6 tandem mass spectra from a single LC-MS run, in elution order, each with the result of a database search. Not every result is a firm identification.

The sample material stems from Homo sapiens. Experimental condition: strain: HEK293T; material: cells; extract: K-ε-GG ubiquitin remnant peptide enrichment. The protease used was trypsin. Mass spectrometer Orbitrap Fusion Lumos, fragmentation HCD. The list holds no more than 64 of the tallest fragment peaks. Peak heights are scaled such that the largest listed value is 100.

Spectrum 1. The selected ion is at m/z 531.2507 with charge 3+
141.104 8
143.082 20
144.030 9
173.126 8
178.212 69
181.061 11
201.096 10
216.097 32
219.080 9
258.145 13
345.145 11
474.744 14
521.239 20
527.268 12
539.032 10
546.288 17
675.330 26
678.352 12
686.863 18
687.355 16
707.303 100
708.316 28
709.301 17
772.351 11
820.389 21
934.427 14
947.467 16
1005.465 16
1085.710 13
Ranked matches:
1. SQEK[+114.0429]ANLGENMEK: 99%
Calculated mass: 1590.7308 Da
Precursor mass error: -0.3 ppm
Bond coverage: 7 of 12
Order taken from the database: S1-Q2, G8-E9, N10-K13
Ions assigned: 216.097 -> b2; 258.145 -> y2-H2O; 345.145 -> b3; 521.239 -> y4; 707.303 -> y6; 772.351 -> b6; 820.389 -> y7; 934.427 -> y8; 1005.465 -> y9

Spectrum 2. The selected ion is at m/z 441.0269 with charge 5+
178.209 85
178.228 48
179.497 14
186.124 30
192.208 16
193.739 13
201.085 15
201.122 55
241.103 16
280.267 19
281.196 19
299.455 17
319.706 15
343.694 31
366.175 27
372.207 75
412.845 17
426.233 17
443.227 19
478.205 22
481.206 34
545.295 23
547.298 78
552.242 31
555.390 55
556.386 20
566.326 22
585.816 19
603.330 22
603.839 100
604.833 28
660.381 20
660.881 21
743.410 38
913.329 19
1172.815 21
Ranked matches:
1. DLHDANTDLIGRHPK[+114.0429]QEK: 75%
2. DLHDANTDLIGRHPKQEK[+114.0429]: 15%
Same sequence; the site is what is uncertain.
Ions assigned (top candidate): 201.122 -> a2; 241.103 -> b4++; 366.175 -> b3; 372.207 -> y5++; 481.206 -> b4; 547.298 -> y8++; 552.242 -> b5; 603.839 -> y9++; 660.381 -> y10++; 660.881 -> y10++ iso1; 743.410 -> y5

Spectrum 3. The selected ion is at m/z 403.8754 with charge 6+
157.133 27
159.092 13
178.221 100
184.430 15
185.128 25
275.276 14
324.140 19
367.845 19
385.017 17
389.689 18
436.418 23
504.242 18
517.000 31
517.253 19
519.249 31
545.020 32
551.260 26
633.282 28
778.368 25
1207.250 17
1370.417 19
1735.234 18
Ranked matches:
1. LALK[+114.0429]WHPDKNPENKEEAER: 85%
Calculated mass: 2417.2088 Da
Precursor mass error: -0.0 ppm
Bond coverage: 5 of 18
Order taken from the database: L1-A2, L3-H6, P7-N10, P11-K14, E16-R19
Ions assigned: 157.133 -> a2; 159.092 -> W immonium; 185.128 -> b2; 367.845 -> y9+++; 504.242 -> y4; 519.249 -> y13+++; 551.260 -> y9++; 633.282 -> y5; 778.368 -> y13++

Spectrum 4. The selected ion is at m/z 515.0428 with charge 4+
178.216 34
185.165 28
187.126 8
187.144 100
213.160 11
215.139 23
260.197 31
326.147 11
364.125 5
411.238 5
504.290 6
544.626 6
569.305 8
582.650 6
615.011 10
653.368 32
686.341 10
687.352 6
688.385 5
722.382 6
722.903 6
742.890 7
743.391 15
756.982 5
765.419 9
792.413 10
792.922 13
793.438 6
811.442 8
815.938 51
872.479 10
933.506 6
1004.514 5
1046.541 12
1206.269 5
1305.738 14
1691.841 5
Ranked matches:
1. TIVITSHPGQIVK[+114.0429]HGDIK: 90%
Calculated mass: 2056.1429 Da
Precursor mass error: -0.4 ppm
Bond coverage: 8 of 17
Order taken from the database: T1-I2, S6-H7, P8-V12, H14-D16, I17-K18
Ions assigned: 185.165 -> int(IV-CO); 187.144 -> a2; 213.160 -> int(IV); 215.139 -> b2; 260.197 -> y2; 326.147 -> int(TSH); 569.305 -> y5; 615.011 -> y16+++; 653.368 -> y11++; 765.419 -> y13++; 793.438 -> y6-H2O; 811.442 -> y6; 815.938 -> y14++; 872.479 -> y15++; 1305.738 -> y11

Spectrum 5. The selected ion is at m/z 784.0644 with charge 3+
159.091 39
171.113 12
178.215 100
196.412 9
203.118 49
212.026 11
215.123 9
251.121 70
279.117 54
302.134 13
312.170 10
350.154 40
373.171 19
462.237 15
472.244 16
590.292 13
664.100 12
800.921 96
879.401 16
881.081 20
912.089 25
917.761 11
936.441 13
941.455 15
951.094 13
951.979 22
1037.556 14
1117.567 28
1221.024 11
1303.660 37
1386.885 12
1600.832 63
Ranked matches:
1. FMAVSDVPSLSVGK[+114.0429]EVQWEK: 90%
Calculated mass: 2349.1675 Da
Precursor mass error: +1.7 ppm
Bond coverage: 7 of 19
Order taken from the database: F1-M2, V4-V7, P8-L10, S11-V12, G13-V16, W18-K20
Ions assigned: 159.091 -> W immonium; 171.113 -> int(AV); 251.121 -> a2; 279.117 -> b2; 302.134 -> int(VSD); 350.154 -> b3; 373.171 -> int(AVSD); 462.237 -> y3; 590.292 -> y4; 800.921 -> y13++; 1117.567 -> y8; 1303.660 -> y10; 1600.832 -> y13

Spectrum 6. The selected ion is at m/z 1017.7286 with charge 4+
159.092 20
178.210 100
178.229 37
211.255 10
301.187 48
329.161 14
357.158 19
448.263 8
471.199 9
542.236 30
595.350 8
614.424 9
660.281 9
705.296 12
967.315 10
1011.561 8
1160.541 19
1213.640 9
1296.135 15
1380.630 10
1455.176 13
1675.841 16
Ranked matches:
1. [+42.0106]-AGWNAYIDNLMADGTC[+57.0215]QDAAIVGYK[+114.0429]DSPSVWAAVPGK: 90%
Calculated mass: 4066.8830 Da
Precursor mass error: +0.6 ppm
Bond coverage: 9 of 36
Order taken from the database: A1-W3, I7-L10, M11-D13, G14-V22, G23-S27, P28-V34, P35-K37
Ions assigned: 159.092 -> W immonium; 301.187 -> y3; 329.161 -> a3; 357.158 -> b3; 471.199 -> b4; 542.236 -> b5; 705.296 -> b6; 1011.561 -> y10; 1160.541 -> b10; 1296.135 -> y24++; 1675.841 -> y15